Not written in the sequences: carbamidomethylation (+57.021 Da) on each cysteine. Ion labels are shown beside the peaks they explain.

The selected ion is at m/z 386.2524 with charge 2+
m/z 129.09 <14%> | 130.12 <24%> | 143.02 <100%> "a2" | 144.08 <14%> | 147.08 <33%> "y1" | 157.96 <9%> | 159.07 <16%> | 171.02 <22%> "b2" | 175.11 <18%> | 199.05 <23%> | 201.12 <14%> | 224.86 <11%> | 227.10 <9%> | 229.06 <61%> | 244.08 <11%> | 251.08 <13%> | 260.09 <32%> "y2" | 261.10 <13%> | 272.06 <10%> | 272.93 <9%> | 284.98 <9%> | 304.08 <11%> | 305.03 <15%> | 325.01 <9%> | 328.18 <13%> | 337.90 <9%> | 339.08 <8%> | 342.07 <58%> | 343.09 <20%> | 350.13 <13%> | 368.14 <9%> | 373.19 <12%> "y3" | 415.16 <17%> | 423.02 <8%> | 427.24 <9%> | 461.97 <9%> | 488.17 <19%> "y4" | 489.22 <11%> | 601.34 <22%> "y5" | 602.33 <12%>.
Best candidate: AVIDLIK (confident)
Molecular formula: C36H66N8O10
Monoisotopic mass: 770.4902 Da
Precursor error: +0.1 ppm
Backbone bonds with an ion: 5 of 6
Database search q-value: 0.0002
Order not fixed by the main ion series: A1-V2

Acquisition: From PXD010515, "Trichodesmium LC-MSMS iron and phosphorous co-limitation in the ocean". The sample is from Trichodesmium erythraeum IMS101. Sample conditions: strain: IMS101. Proteins were cut into peptides with trypsin. Instrument: Orbitrap Fusion. The fragment scans are low resolution (about ±0.5 m/z).